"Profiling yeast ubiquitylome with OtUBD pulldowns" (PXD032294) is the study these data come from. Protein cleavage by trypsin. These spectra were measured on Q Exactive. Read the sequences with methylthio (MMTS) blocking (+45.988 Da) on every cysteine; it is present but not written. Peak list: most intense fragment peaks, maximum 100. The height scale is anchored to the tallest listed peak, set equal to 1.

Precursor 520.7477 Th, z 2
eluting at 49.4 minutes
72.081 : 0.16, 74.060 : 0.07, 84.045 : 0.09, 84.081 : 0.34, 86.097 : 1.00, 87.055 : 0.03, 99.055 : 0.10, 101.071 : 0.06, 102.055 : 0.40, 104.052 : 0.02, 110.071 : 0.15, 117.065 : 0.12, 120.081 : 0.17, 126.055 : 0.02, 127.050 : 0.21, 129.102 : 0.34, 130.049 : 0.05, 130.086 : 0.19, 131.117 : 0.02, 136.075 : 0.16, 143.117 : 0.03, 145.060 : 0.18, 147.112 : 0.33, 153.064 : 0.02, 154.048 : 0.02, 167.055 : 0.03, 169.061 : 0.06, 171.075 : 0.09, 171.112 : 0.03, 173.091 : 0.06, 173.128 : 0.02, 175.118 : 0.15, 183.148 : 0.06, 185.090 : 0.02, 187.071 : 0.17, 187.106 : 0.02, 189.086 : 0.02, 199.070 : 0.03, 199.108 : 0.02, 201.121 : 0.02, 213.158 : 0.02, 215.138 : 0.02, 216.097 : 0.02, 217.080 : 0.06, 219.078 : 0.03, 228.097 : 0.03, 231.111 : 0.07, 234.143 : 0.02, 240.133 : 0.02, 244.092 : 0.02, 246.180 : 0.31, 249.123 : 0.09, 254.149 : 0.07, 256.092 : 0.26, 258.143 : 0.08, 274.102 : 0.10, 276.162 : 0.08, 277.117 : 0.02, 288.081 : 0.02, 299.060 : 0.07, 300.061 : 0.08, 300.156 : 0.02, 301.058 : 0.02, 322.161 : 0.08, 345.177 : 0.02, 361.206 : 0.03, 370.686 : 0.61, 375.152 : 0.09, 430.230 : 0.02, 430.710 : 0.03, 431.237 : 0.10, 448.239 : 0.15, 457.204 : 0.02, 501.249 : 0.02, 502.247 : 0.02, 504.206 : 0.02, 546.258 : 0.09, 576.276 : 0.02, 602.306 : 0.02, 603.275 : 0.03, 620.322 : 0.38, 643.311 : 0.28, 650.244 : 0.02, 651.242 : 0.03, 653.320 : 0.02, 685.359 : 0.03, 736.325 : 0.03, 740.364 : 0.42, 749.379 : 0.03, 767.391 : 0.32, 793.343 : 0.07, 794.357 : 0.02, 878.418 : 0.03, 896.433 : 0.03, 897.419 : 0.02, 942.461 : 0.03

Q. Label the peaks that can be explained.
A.
72.08,imm(V)
74.06,imm(T)
84.05,imm(E-H2O)
84.08,imm(K-NH3)
102.06,imm(E)
117.07,a2
120.08,imm(F)
127.05,b2-H2O
129.10,y1-H2O
130.09,y1-NH3
145.06,b2
147.11,y1
246.18,y2
256.09,b3-H2O
274.10,b3
361.21,y3
375.15,internal TASD
430.23,y4-H2O
448.24,y4
502.25,y5-NH3
504.21,b5-H2O
602.31,y6-H2O
620.32,y6
749.38,y7-H2O
767.39,y7
878.42,y8-H2O
896.43,y8

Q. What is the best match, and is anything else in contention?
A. GSEFTASDVK, probability 0.99

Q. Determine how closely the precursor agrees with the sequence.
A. Calculated m/z: 520.7484; error: -1.3 ppm.

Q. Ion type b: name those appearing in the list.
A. b2 and b3.

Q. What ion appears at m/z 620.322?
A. m/z: 620.322 | Ion: y6 | Description: the last 6 residues (TASDVK), charge 1+